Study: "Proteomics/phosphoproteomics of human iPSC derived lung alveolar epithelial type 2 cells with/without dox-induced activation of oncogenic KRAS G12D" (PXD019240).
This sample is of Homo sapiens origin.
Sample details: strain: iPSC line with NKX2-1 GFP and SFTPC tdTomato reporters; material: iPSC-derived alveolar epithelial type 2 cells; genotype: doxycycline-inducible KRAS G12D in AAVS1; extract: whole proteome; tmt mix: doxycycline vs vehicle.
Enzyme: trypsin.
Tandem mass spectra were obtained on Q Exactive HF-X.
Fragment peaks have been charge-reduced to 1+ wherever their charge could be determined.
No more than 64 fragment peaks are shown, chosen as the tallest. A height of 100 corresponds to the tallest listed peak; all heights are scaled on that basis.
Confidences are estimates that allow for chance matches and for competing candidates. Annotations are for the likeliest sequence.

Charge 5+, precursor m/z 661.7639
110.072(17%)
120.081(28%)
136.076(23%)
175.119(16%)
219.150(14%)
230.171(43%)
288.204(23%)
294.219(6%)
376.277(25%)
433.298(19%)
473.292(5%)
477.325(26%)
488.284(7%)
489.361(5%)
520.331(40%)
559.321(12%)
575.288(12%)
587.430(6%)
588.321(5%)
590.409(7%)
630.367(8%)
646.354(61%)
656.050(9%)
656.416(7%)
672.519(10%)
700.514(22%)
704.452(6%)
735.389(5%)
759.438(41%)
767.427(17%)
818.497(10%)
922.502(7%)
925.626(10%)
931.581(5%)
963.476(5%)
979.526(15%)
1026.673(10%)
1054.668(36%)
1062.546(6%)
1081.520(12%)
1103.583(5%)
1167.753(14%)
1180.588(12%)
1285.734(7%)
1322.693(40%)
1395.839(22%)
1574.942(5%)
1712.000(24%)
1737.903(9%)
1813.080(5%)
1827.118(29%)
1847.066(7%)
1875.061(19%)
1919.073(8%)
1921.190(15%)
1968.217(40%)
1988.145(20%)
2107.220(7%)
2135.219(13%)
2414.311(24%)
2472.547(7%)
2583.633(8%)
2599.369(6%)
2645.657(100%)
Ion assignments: y1 +K[TMT6plex] 376.277, y2 +G 433.298, y3 +S 520.331, b3 +[TMT6plex]-TED 575.288, b8 1574.942, b9 +H 1712.000, b10 +Y 1875.061, b11 +L 1988.145, b12 +F 2135.219, b16 2599.369, a10 1847.066, a12 2107.220, imm H 110.072, imm F 120.081, imm Y 136.076, tag ion 230.171
Plausible peptides:
1) [TMT6plex]-TEDGK[TMT6plex]VEK[TMT6plex]HYLFYDGESVSGK[TMT6plex]: 99%
PTMs: a TMT 6/10/11-plex tag on the N-terminus, a TMT 6/10/11-plex tag on K5, a TMT 6/10/11-plex tag on K8 and a TMT 6/10/11-plex tag on K21 | Formula: C138[13C]16H238N30[15N]4O45 | Precursor error: +1.0 ppm | Explained intensity: 28% | Bonds covered: 10 of 20 | Protein: Vacuolar protein sorting-associated protein 26A (VPS26A, O75436) | Species: Homo sapiens